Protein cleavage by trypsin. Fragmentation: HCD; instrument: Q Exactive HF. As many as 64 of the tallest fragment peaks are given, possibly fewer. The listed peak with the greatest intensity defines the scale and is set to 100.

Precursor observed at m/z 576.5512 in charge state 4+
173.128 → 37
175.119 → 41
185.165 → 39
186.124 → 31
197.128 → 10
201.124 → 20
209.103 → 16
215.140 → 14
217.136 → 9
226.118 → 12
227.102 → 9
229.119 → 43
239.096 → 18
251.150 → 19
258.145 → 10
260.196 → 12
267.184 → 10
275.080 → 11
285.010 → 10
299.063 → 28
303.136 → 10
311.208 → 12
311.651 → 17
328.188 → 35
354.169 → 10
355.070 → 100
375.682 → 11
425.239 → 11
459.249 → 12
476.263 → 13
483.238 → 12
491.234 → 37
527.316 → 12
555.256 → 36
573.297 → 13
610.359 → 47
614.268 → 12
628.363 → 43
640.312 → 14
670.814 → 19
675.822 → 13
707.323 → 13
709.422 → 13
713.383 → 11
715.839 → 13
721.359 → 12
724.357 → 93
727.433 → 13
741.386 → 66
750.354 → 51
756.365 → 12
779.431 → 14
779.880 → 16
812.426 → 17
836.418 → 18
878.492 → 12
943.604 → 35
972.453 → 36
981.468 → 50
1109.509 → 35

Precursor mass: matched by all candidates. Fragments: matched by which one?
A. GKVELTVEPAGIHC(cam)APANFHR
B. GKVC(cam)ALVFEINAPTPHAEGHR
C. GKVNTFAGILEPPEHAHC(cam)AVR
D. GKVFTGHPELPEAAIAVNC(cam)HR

A; GKVELTVEPAGIHC(cam)APANFHR. The b and y ions that match come to 16 for A, 2 for B, 2 for C and 3 for D.

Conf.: high
Peak identities:
- 724.357: y13(2+)
- 741.386: y6
- 610.359: b6-18
- 229.119: int. VE
- 628.363: b6
- 175.119: y1
- 173.128: int. TV-28
- 555.256: y9(2+)
- 972.453: y8
- 1109.509: y9
- 186.124: b2
- 201.124: int. TV
- 251.150: int. IH
- 812.426: y7
- 779.880: y14-18(2+)
- 640.312: y11(2+)
- 215.140: int. LT
- 727.433: b7
- 675.822: y12(2+)
- 476.263: int. PAGIH
- 709.422: b7-18
- 573.297: y4
- 715.839: y13-17(2+)
- 527.316: b5
- 459.249: y3
- 226.118: int. PAG
- 483.238: y13(3+)
- 197.128: int. LT-18
- 267.184: b3-18
- 227.102: int. EP